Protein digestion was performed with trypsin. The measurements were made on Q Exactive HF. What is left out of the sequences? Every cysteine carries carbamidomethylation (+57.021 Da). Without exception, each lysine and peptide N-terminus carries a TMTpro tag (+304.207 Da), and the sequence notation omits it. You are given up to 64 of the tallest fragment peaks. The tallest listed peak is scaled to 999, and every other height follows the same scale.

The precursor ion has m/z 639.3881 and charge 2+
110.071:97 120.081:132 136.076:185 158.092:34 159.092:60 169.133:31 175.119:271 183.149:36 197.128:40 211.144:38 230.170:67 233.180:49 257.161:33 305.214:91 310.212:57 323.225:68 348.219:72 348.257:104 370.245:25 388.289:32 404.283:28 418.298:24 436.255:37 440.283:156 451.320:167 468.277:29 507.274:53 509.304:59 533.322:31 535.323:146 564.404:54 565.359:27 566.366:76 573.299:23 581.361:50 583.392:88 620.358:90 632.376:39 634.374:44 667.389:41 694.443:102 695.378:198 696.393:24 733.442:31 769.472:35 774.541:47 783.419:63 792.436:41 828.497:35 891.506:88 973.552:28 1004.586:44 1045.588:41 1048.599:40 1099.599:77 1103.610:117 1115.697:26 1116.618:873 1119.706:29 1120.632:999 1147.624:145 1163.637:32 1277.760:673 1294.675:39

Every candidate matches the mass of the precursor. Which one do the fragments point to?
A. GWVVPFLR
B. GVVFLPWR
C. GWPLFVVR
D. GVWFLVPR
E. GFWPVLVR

Option E, GFWPVLVR. Matched ions (b and y): 1 for A, 1 for B, 2 for C, 1 for D and 8 for E.

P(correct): 0.99
Marked peaks: immonium F 120.08, y1-NH3 158.09, immonium W 159.09, y1 175.12, y2-NH3 257.16, cleaved tag 305.21, y3-NH3 370.25, b2 509.30, y5-NH3 566.37, y5 583.39, a3 667.39, b3 695.38, y6 769.47, b4 792.44, b5 891.51, b6 1004.59, prec 1277.76